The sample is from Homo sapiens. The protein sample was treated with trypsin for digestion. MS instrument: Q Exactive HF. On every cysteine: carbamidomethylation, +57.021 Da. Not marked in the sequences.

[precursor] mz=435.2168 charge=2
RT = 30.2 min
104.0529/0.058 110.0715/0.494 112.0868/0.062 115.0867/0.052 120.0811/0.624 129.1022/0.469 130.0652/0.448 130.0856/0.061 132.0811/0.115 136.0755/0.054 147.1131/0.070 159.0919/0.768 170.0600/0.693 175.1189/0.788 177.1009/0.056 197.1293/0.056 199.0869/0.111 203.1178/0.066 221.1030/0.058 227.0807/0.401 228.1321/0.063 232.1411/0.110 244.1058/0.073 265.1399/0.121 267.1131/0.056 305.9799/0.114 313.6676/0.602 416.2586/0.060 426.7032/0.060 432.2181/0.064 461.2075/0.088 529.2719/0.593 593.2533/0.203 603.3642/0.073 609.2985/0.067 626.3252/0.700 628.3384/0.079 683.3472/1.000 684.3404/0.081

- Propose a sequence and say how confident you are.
  WGPPQER
Match confidence: 99%
Also possible: none found

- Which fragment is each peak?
  683.3472 y6, 175.1189 y1, 159.0919 immonium W, 626.3252 y5, 313.6676 y5++, 529.2719 y4, 265.1399 y4++, 244.1058 b2, 609.2985 y5-NH3, 432.2181 y3, 112.0868 immonium R-NH3, 426.7032 p-NH3++

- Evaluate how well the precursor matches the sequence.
  We calculate m/z 435.2169, so the error is -0.1 ppm.

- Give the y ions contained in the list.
  y1, y3, y4, y5 and y6.

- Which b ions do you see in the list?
  b2.